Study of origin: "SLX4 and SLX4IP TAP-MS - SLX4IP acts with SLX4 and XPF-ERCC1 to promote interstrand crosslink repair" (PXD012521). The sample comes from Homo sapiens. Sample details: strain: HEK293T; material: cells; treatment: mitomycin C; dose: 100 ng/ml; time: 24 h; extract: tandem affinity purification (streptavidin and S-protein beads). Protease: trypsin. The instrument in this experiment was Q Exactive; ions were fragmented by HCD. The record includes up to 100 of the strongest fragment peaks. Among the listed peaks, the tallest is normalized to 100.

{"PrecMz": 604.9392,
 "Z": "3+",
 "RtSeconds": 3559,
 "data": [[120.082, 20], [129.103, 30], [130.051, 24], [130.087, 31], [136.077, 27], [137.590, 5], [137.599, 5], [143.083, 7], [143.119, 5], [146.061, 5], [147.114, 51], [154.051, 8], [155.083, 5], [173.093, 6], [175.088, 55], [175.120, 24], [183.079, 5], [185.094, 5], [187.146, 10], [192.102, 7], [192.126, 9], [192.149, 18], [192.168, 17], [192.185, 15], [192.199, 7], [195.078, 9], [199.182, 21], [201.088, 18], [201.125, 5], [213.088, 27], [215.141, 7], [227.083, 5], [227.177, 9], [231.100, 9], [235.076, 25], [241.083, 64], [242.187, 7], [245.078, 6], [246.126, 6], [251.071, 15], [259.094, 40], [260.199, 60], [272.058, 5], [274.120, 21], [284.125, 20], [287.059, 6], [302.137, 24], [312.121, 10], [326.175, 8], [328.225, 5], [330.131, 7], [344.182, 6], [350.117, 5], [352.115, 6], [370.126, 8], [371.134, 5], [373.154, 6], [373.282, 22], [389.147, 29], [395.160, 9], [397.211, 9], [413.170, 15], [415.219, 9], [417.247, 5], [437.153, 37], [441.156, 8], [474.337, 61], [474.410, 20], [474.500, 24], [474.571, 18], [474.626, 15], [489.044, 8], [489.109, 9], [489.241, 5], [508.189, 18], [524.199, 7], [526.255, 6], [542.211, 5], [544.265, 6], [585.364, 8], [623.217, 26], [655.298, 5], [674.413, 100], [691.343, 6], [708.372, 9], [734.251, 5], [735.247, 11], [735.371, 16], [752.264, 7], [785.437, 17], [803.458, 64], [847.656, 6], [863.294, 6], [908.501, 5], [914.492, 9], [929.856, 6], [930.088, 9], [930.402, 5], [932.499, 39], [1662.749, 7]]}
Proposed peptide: SM(+15.99)W(+15.99)ADEEEEAETLLK (prob. 0.75); another sequence or form (prob. 0.25)
Assigned peaks: {"y1": 147.114, "y2": 260.199, "y3": 373.282, "y3++": 187.146, "y4": 474.337, "y6": 674.413, "y7": 803.458, "y8": 932.499, "b2": 235.076, "b3": 437.153, "b4": 508.189, "b5": 623.217, "b6": 752.264, "y1-H2O": 129.103, "y1-NH3": 130.087, "y2-H2O": 242.187, "y5-H2O": 585.364, "y7-H2O": 785.437, "y8-H2O": 914.492, "b3-CH4SO": 373.154, "b6-H2O": 734.251, "b7-H2O": 863.294, "int(AET-H2O)": 284.125, "int(AET)": 302.137, "int(EEA-H2O)": 312.121, "int(ETL-H2O)": 326.175, "int(TLL)": 328.225, "int(EEA)": 330.131, "int(ETL)": 344.182, "int(W(+15.99)AD)": 389.147, "int(AETL)": 415.219}